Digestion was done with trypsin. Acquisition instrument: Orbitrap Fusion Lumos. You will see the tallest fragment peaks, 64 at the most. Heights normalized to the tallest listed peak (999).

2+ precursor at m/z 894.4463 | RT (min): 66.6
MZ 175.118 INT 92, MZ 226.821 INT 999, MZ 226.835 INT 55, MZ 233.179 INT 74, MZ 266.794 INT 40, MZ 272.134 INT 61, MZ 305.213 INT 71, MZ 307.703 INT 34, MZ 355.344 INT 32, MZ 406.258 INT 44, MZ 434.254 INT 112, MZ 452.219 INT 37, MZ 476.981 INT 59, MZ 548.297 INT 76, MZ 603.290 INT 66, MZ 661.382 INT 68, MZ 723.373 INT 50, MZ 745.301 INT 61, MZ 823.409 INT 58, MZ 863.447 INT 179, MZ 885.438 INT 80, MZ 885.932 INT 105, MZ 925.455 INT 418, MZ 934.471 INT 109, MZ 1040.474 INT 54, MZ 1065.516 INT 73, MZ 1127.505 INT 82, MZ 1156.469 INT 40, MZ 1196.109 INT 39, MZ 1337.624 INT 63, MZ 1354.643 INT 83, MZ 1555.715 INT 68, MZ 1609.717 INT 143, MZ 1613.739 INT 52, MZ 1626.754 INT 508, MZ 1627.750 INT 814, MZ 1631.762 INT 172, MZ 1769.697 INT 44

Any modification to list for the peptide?
Yes. Modification entry: a TMTpro tag on the N-terminus.

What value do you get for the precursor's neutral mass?
1786.878 Da, calculated as (m/z − 1.00728) × 2.

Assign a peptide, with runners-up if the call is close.
(tmtpro)-ENISDAMTGLYNR
Estimated confidence: secure, 99%

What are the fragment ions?
175.118	y1
272.134	y2-NH3
305.213	whole tag
406.258	a1
434.254	b1
452.219	y3
548.297	b2
661.382	b3
723.373	y6
863.447	b5
885.438	parent-H2O^2+
885.932	parent-NH3^2+
925.455	y8
934.471	b6
1040.474	y9
1065.516	b7
1127.505	y10
1337.624	y12-NH3
1354.643	y12